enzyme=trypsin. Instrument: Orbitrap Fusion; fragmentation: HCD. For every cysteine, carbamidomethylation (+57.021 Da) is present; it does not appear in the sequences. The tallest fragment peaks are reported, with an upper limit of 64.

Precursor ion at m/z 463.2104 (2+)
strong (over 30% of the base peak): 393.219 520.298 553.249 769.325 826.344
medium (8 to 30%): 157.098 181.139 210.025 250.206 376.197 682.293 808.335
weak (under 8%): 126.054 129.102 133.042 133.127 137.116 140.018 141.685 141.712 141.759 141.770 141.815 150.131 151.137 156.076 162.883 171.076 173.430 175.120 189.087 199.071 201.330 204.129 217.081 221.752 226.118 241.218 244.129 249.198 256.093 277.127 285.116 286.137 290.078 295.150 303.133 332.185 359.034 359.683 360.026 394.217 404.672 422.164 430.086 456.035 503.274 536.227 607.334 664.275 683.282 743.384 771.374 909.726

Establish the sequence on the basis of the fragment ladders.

The neutral mass calculated from the precursor m/z 463.2104 and charge 2+ is 924.406 Da.

y ions, from the C-terminus, starting at water plus a proton (19.018):
y1 181.139: +162.121 = R(+6.02)
y3 393.219: +212.080 = a gap (could be D + P, in either order)
y4 553.249: +160.030 = C(+57.02)
y5 682.293: +129.044 = E
y6 769.325: +87.032 = S
y7 826.344: +57.019 = G
From the final y ion to the full peptide (MH+): 99.07 = V

Reading the b ions from the N-terminus, with a proton (1.007) as the start:
b 157.098: +156.091 = a gap (could be R, or G + V, in either order)
b 244.129: +87.031 = S

Partial sequence: VGSEC[gap 212.080]R(+6).

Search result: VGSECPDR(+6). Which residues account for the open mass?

- PD: calculated 212.080, observed 212.080
The whole peptide comes to 924.407 Da, against 924.406 measured.

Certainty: confident
Matched peaks: y1 = 181.139 | y3 = 393.219 | y4 = 553.249 | y4++ = 277.127 | y5 = 682.293 | y6 = 769.325 | y7 = 826.344 | b2 = 157.098 | b3 = 244.129 | y4-NH3 = 536.227 | y7-H2O = 808.335 | y7-H2O++ = 404.672 | b3-H2O = 226.118 | a2 = 129.102 | int(SE-CO) = 189.087 | int(SE-H2O) = 199.071 | int(SE) = 217.081 | immonium C(cam) = 133.042